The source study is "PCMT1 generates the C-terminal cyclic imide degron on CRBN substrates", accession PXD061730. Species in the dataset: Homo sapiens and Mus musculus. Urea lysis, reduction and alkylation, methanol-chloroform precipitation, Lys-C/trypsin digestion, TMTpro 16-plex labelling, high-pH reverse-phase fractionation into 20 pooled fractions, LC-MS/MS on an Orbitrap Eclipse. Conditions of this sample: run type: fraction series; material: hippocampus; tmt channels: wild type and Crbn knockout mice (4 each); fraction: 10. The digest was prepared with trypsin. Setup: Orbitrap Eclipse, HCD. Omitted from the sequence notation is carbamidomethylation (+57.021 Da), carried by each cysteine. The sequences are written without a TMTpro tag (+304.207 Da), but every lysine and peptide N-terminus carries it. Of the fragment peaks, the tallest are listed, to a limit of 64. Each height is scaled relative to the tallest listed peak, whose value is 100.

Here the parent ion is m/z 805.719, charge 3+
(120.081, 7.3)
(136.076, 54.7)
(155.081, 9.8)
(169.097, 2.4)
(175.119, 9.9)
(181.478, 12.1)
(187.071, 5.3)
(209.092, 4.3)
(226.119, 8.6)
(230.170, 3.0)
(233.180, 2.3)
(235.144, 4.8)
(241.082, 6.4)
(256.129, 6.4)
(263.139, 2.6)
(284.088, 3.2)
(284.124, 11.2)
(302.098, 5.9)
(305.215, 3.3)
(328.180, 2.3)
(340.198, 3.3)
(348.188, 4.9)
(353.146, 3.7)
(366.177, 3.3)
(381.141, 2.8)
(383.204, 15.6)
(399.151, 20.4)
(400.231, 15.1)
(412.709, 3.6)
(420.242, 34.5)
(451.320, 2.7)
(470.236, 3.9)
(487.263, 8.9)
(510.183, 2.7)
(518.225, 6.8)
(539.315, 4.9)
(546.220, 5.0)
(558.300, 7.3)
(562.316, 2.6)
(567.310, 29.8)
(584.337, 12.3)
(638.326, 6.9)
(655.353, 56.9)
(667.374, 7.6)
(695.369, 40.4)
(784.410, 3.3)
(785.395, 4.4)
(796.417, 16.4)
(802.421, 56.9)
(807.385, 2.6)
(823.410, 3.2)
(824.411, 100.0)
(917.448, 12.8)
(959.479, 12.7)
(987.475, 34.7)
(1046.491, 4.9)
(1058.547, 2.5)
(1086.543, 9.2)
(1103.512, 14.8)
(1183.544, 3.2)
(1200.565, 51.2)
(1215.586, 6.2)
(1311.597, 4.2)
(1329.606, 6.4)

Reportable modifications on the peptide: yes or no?
Nope.

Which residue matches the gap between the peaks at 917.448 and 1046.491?
The two peaks differ by 129.043; this matches glutamate (E), residue mass 129.043.

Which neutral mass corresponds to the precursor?
2414.135 Da; that is (m/z − 1.00728) times 3.

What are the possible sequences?
DFQEYVEPGEDFPASPQR [99%]

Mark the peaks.
120.081 = immonium F, 136.076 = immonium Y, 155.081 = internal PG, 169.097 = internal PA, 175.119 = y1, 187.071 = internal GE, 226.119 = internal PQ, 235.144 = internal YV-CO, 256.129 = internal PAS, 263.139 = internal YV, 284.088 = internal GED-H2O, 284.124 = internal EPG, 302.098 = internal GED, 305.215 = cleaved tag, 328.180 = y6^2, 383.204 = y3-NH3, 399.151 = internal PGED, 400.231 = y3, 420.242 = b1, 470.236 = y4-NH3, 487.263 = y4, 539.315 = a2, 546.220 = internal PGEDF, 558.300 = y5, 567.310 = b2, 638.326 = y6-NH3, 655.353 = y6, 667.374 = a3, 695.369 = b3, 784.410 = y7-H2O, 785.395 = y7-NH3, 796.417 = a4, 802.421 = y7, 807.385 = b4-NH3, 824.411 = b4, 917.448 = y8, 959.479 = a5, 987.475 = b5, 1046.491 = y9, 1058.547 = a6, 1086.543 = b6, 1103.512 = y10, 1183.544 = y11-NH3, 1200.565 = y11, 1215.586 = b7, 1311.597 = y12-H2O, 1329.606 = y12

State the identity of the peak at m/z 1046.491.
The signal at m/z 1046.491 corresponds to y9, namely the last 9 residues (EDFPASPQR), charge 1+.

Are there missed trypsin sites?
None.

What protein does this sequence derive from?
Cytoplasmic dynein 1 light intermediate chain 1 (DYNC1LI1, Q9Y6G9, Homo sapiens), residues 193 to 210 (shared; other genes: 1).

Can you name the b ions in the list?
b1, b2, b3, b4, b5, b6 and b7.